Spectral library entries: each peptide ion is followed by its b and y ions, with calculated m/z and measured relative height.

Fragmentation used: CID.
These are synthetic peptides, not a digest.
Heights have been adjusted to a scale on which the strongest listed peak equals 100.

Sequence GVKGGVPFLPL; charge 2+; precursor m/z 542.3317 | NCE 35
229.155 55 y2
342.214 8 b4
428.258 2 b9++
464.287 5 y9++
476.784 6 b10++
489.307 1 y4
498.303 38 b6
513.821 2 y10++
586.360 33 y5
742.425 5 b8
799.471 3 y8
855.509 100 b9
927.566 3 y9

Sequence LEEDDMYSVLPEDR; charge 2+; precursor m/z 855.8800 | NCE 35
290.146 7 y2
419.188 1 y3
487.203 3 b4
489.748 1 y8++
516.241 100 y4
555.268 1 y9++
602.230 4 b5
612.782 3 y10++
629.325 57 y5
670.295 7 y11++
728.394 13 y6
733.271 9 b6
734.817 5 y12++
799.338 8 y13++
815.426 31 y7
896.334 11 b7
978.489 16 y8
983.366 5 b8
1082.435 19 b9
1109.530 8 y9
1195.519 27 b10
1224.557 4 y10
1292.572 3 b11
1339.583 4 y11
1468.626 4 y12
1536.641 4 b13

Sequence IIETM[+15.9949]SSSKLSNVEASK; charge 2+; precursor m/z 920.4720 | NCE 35
305.182 22 y3
434.225 22 y4
647.336 33 y6
692.343 11 y13++
734.368 78 y7
742.867 89 y14++
807.388 100 y15++
847.452 78 y8
863.930 33 y16++
975.547 33 y9
993.492 11 b9
1062.579 44 y10
1106.576 33 b10
1149.611 44 y11
1193.608 11 b11
1236.643 67 y12
1307.651 11 b12
1383.678 11 y13
1406.720 33 b13
1484.726 22 y14
1535.762 33 b14
1606.799 22 b15

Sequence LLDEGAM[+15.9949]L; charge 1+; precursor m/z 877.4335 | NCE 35
279.137 14 y2
342.202 6 b3
350.174 7 y3
407.196 19 y4
471.245 7 b4
528.266 5 b5
536.238 24 y5
599.304 69 b6
651.265 67 y6
746.339 100 b7
764.349 10 y7

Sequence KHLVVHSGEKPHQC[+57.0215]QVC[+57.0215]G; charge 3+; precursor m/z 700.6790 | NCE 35
236.070 12 y2
266.161 2 b2
478.314 2 b4
494.272 6 b9++
557.250 4 y9++
558.320 8 b10++
577.382 4 b5
606.846 4 b11++
621.771 4 y10++
623.228 10 y5
714.441 12 b6
739.405 10 b13++
751.286 4 y6
762.328 6 y13++
811.862 6 y14++
819.420 8 b14++
861.396 20 y15++
883.449 14 b15++
917.938 44 y16++
932.984 92 b16++
985.398 8 y8
986.467 100 y17++
987.537 34 b9

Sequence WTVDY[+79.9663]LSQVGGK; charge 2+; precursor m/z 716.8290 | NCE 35
261.156 34 y3
288.134 20 b2
360.224 31 y4
387.203 2 b3
488.283 16 y5
502.230 14 b4
523.731 5 y9++
573.266 37 y10++
575.315 62 y6
623.789 9 y11++
688.399 49 y7
745.259 8 b5
858.343 11 b6
931.428 47 y8
945.375 5 b7
1046.455 98 y9
1073.434 10 b8
1145.524 100 y10
1172.502 21 b9
1229.524 5 b10
1246.572 16 y11
1286.545 3 b11

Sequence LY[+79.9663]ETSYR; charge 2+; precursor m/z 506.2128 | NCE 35
175.119 4 y1
338.182 10 y2
357.121 56 b2
425.214 26 y3
486.164 24 b3
526.262 37 y4
587.211 8 b4
655.305 100 y5
674.243 1 b5
837.307 1 b6
898.334 33 y6

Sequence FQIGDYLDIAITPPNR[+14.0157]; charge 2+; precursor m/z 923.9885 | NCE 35
276.134 1 b2
389.218 1 b3
400.230 1 y3
497.283 100 y4
561.267 3 b5
598.331 65 y5
711.415 21 y6
724.330 3 b6
782.452 31 y7
786.425 6 y14++
837.414 8 b7
895.536 12 y8
952.441 7 b8
1010.563 16 y9
1065.525 20 b9
1123.647 10 y10
1136.562 17 b10
1249.646 42 b11
1286.710 6 y11
1350.694 70 b12
1401.737 3 y12
1458.759 8 y13
1571.843 5 y14

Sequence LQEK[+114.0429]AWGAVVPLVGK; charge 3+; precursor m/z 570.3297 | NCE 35
204.134 4 y2
242.150 11 b2
257.173 3 y5++
303.203 3 y3
306.708 3 y6++
342.687 2 b5++
356.242 8 y7++
371.193 9 b3
391.760 4 y8++
416.287 1 y4
420.271 8 y9++
435.727 42 b6++
464.238 19 b7++
499.756 40 b8++
513.340 100 y5
548.829 54 y11++
598.825 19 b10++
612.408 96 y6
613.330 34 b4
647.351 2 b11++
669.898 7 y12++
684.367 24 b5
703.893 3 b12++
711.476 63 y7
734.420 33 y13++
753.427 6 b13++
782.513 23 y8
798.449 3 y14++
839.535 47 y9
870.447 16 b6
927.468 6 b7
998.505 8 b8
1025.614 2 y10
1097.574 3 b9
1196.642 1 b10

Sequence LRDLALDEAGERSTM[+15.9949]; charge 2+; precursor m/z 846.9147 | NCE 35
267.101 7 y2
270.192 2 b2
354.133 50 y3
385.219 7 b3
399.229 2 b7++
463.751 2 b8++
498.303 16 b4
499.269 12 b9++
506.206 3 y9++
510.234 4 y4
562.748 5 y10++
569.341 27 b5
592.301 11 b11++
639.277 26 y5
654.809 20 y12++
670.352 16 b12++
682.425 54 b6
696.298 84 y6
712.322 4 y13++
713.868 23 b13++
764.392 17 b14++
767.335 85 y7
790.373 36 y14++
797.452 39 b7
896.378 41 y8
926.494 47 b8
997.531 51 b9
1011.405 100 y9
1054.553 13 b10
1124.489 91 y10
1183.595 14 b11
1195.526 50 y11
1308.610 12 y12
1339.696 74 b12
1423.637 3 y13
1426.729 18 b13
1527.776 10 b14

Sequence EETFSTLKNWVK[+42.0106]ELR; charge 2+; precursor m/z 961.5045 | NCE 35
288.203 2 y2
360.140 3 b3
417.246 5 y3
507.209 2 b4
525.759 2 b9++
557.822 3 y8++
587.351 25 y4
614.364 3 y9++
664.888 4 y10++
668.333 4 b11++
686.420 31 y5
695.288 2 b6
708.404 10 y11++
781.938 18 y12++
808.372 7 b7
832.462 46 y13++
872.499 36 y6
874.449 4 b14++
896.983 27 y14++
936.467 1 b8
986.542 100 y7
1050.510 9 b9
1114.637 83 y8
1227.721 31 y9
1236.589 3 b10
1328.769 25 y10
1335.658 6 b11
1415.801 21 y11
1505.763 3 b12
1562.869 5 y12
1634.806 5 b13
1663.917 2 y13
1747.890 8 b14

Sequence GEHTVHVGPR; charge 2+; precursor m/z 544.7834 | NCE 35
175.119 5 y1
272.172 9 y2
283.164 3 y5++
324.130 14 b3
329.193 34 y3
331.156 2 b6++
332.698 2 y6++
380.690 3 b7++
383.222 5 y7++
409.201 19 b8++
425.178 17 b4
428.262 22 y4
451.751 100 y8++
457.728 7 b9++
516.273 22 y9++
524.246 14 b5
565.320 53 y5
661.305 14 b6
664.389 38 y6
760.374 29 b7
765.437 47 y7
817.395 3 b8
902.495 2 y8
914.448 3 b9

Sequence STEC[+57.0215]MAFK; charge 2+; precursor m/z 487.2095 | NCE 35
147.113 2 y1
189.087 12 b2
294.181 10 y2
365.218 6 y3
393.170 9 y6++
443.694 6 y7++
478.160 100 b4
496.259 3 y4
609.201 2 b5
656.289 15 y5
680.238 5 b6
785.332 49 y6
827.306 6 b7